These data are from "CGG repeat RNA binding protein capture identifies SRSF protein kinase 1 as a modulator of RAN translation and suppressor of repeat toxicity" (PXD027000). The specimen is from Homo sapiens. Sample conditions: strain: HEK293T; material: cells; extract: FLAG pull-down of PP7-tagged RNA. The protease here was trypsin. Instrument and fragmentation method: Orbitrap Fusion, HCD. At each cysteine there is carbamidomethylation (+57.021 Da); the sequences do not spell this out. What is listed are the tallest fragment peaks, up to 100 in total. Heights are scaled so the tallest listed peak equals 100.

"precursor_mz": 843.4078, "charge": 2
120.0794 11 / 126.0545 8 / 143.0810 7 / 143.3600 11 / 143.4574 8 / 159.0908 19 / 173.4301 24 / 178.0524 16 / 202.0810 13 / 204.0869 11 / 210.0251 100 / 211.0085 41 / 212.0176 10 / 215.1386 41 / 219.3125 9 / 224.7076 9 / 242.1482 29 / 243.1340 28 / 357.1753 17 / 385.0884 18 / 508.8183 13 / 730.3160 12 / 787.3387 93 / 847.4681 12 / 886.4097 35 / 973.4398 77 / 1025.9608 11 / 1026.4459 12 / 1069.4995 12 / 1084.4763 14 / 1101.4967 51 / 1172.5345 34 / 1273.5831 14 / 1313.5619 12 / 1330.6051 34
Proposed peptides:
- EILGTAQSVGCNVDGR[+10.0083], near certain, 99%
PTMs: a heavy SILAC label on R16
Elemental formula: C61[13C]6H114N18[15N]4O26S
Calculated mass: 1684.8078 Da
Precursor mass error: -4.0 ppm
Share of listed intensity explained: 55%
Cleavages seen: 11 of 15
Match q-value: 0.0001
Residues whose order the peaks leave open: E1-I2, C11-V13, G15-R16
Fragment assignments:
m/z 215.1386: a2
m/z 242.1482: y2
m/z 243.1340: b2
m/z 357.1753: y3
m/z 730.3160: y6
m/z 787.3387: y7
m/z 886.4097: y8
m/z 973.4398: y9
m/z 1084.4763: y10-NH3
m/z 1101.4967: y10
m/z 1172.5345: y11
m/z 1273.5831: y12
m/z 1330.6051: y13